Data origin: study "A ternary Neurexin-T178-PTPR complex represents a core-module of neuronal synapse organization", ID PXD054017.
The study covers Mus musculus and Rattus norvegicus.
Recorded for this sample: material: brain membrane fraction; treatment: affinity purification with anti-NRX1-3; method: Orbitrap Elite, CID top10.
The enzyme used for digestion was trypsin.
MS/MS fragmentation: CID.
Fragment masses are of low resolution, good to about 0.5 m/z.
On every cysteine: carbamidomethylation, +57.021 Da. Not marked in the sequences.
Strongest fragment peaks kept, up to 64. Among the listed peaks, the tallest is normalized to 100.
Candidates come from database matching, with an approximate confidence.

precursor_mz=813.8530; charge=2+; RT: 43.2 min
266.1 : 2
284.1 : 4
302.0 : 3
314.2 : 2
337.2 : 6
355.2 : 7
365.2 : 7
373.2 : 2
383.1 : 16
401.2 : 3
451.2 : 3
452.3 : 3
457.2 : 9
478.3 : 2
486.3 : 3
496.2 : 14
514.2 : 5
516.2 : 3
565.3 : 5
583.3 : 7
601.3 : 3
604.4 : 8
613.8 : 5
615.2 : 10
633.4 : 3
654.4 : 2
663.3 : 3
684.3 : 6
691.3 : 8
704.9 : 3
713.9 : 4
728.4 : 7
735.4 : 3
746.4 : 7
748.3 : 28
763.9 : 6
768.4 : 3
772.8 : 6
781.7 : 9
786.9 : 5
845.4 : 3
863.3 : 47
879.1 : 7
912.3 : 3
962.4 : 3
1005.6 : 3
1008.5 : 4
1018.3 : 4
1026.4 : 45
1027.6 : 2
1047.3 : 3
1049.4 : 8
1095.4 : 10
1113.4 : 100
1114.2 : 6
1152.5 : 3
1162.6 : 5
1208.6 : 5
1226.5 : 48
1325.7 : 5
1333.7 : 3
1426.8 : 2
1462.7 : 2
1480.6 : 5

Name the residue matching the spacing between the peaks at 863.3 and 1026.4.
With a residue mass of 163.1, tyrosine (Y) matches the gap of 163.1.

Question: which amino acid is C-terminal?
It is lysine (K).

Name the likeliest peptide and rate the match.
EATVLSYDGSM[Oxidation]YM[Oxidation]K
Est. probability: 99%

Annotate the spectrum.
y3 at 457.2; y5 at 691.3; y6 at 748.3; y7 at 863.3; y8 at 1026.4; y9 at 1113.4; y10 at 1226.5; y10++ at 613.8; y11 at 1325.7; y11++ at 663.3; y12++ at 713.9; b3 at 302.0; b4 at 401.2; b5 at 514.2; b6 at 601.3; b12 at 1333.7; y7-H2O at 845.4; y9-H2O at 1095.4; y10-H2O at 1208.6; b3-H2O at 284.1; b4-H2O at 383.1; b5-H2O at 496.2; b6-H2O at 583.3; b7-H2O at 746.4; b11-H2O at 1152.5; b13-H2O at 1462.7; a4 at 373.2; a5 at 486.3